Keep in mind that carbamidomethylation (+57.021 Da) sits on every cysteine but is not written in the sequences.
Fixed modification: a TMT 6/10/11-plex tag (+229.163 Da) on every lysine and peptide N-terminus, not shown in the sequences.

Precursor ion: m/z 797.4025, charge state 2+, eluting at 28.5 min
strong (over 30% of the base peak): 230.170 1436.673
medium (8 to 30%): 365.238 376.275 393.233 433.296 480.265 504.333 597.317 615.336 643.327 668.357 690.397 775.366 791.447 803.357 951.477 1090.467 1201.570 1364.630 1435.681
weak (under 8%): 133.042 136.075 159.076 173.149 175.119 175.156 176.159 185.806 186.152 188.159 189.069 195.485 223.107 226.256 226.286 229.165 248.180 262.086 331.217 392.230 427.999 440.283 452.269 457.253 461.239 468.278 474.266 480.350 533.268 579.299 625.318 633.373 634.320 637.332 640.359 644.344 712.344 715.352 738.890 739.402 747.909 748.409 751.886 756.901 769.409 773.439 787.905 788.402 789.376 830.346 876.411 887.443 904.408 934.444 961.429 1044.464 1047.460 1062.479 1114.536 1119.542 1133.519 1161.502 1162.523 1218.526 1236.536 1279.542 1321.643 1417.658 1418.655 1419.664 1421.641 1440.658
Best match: YSYCTGEAGK
Certainty: confident
Could also be: none
Chemical formula: C64[13C]8H110N14[15N]2O22S | Bond coverage: 9 of 9 | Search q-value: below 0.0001 | Protein: Pre-mRNA-splicing factor SLU7 (SLU7, O95391) | Stretches of unproven order: none
Peak annotations:
mz,ion
376.275,y(1)
433.296,y(2)
504.333,y(3)
633.373,y(4)
690.397,y(5)
791.447,y(6)
951.477,y(7)
1114.536,y(8)
1201.570,y(9)
393.233,b(1)
480.265,b(2)
643.327,b(3)
803.357,b(4)
904.408,b(5)
961.429,b(6)
1090.467,b(7)
1161.502,b(8)
1218.526,b(9)
773.439,y(6)-H2O
934.444,y(7)-NH3
625.318,b(3)-H2O
365.238,a(1)
452.269,a(2)
615.336,a(3)
775.366,a(4)
876.411,a(5)
1062.479,a(7)
788.402,prec-H2O++
159.076,internal-TG
262.086,internal-CT
133.042,Imm-C(cam)
136.075,Imm-Y
230.170,tag ion

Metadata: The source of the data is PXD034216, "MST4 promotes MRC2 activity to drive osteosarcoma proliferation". Organism of origin: Homo sapiens. Recorded for this sample: strain: SaOS-2; material: osteosarcoma cells; tmt mix: MST4 overexpression and empty vector control, three replicates each. Proteins were cut into peptides with trypsin. Fragmentation: HCD; instrument: Orbitrap Fusion.